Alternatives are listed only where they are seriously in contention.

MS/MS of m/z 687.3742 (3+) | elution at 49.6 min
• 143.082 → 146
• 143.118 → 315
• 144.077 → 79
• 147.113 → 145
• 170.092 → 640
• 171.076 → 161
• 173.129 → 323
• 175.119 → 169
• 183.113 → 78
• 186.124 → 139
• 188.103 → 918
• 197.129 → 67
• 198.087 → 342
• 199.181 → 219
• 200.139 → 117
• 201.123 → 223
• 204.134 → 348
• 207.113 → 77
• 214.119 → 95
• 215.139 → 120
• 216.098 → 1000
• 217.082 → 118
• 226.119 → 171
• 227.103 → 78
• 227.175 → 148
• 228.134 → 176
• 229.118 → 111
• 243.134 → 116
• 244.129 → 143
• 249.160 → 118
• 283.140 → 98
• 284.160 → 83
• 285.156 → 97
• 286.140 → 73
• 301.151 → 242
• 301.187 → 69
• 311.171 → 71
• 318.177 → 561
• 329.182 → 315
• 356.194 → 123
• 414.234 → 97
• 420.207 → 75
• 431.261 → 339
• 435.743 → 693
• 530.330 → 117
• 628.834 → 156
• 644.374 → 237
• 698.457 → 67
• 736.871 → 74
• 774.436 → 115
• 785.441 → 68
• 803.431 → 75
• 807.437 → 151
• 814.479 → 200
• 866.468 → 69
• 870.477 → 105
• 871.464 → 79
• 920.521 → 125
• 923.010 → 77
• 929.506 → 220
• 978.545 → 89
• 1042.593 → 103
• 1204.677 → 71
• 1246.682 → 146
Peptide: (cam)-SALLEDKGFLDGLNVINGK, moderate, 75%
Precursor neutral mass: 2059.101 Da
Matched peaks:
y1	147.113
y2	204.134
y3	318.177
y4	431.261
y5	530.330
y6	644.374
y8	814.479
y9	929.506
y10	1042.593
y12	1246.682
y16(2+)	866.468
y17(2+)	923.010
b2	216.098
b3	329.182
y2-18	186.124
y3-17	301.151
y4-17	414.234
b2-18	198.087
b3-18	311.171
a2	188.103
a3	301.187
internal LL-28	199.181
internal LN-28	200.139
internal LD-28	201.123
internal NV	214.119
internal LE-28	215.139
internal LL	227.175
internal LN	228.134
internal LD	229.118
internal LE	243.134
internal DK	244.129
internal GLN	285.156
internal LDG	286.140

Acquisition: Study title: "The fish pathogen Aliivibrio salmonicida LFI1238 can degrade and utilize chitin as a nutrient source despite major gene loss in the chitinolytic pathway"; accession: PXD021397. The sample derives from Aliivibrio salmonicida LFI1238. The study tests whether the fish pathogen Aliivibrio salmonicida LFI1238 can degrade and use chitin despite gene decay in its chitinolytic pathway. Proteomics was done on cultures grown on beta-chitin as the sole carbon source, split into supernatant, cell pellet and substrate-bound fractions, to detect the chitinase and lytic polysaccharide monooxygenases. Sample details: strain: LFI1238; medium: minimal medium with 1% beta-chitin as sole carbon source; time: mid-exponential phase. enzyme=trypsin. Peptides were fragmented with HCD and the spectra were recorded on Q Exactive.